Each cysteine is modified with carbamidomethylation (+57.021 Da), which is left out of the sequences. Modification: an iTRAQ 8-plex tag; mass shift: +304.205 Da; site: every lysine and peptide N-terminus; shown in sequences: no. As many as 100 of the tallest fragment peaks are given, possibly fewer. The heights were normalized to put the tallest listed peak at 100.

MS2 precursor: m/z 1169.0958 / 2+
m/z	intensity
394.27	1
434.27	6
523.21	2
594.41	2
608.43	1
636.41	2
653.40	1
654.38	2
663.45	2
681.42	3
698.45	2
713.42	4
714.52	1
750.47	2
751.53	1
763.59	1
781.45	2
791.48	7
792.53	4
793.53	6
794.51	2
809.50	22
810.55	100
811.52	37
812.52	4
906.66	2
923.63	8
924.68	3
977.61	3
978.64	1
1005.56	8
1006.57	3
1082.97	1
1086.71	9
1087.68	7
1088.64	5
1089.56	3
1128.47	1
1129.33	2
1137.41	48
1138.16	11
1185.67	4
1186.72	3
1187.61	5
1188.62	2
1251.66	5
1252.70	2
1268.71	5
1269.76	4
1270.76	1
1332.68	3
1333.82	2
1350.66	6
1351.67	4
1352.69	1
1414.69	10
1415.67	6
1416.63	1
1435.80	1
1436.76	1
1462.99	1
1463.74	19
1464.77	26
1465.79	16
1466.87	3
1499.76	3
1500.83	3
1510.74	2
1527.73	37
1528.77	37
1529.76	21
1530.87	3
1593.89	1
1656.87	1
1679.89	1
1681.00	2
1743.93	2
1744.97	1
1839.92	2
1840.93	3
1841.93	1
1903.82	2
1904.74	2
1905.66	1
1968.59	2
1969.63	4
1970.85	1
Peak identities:
mz,ion
713.42,y6
810.55,y7
923.63,y8
1086.71,y9
1185.67,y10
1332.68,y11
434.27,b1
594.41,b2
681.42,b3
809.50,b4
1005.56,b6
1251.66,b8
1414.69,b9
1527.73,b10
793.53,y7-NH3
791.48,b4-H2O
653.40,a3
781.45,a4
977.61,a6
1499.76,a10
714.52,y6 isotope
794.51,y7-NH3 isotope
811.52,y7 isotope
924.68,y8 isotope
1006.57,b6 isotope
1087.68,y9 isotope
1186.72,y10 isotope
1252.70,b8 isotope
1333.82,y11 isotope
1415.67,b9 isotope
Suggested sequence: ECSQPVM(ox)VYIPPQAELR, probability 0.99
Theoretical neutral mass: 2336.1811 Da
Precursor mass error: -1.8 ppm
Stretches of unproven order: P5-V6, P12-R17

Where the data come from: The sample was prepared from Rattus rattus. Conditions of this sample: material: INS-1E insulinoma cells; strain: INS-1E. Protease: trypsin. Fragmentation by CID; spectra measured on LTQ Orbitrap Velos. The fragment scans are low resolution (about ±0.5 m/z).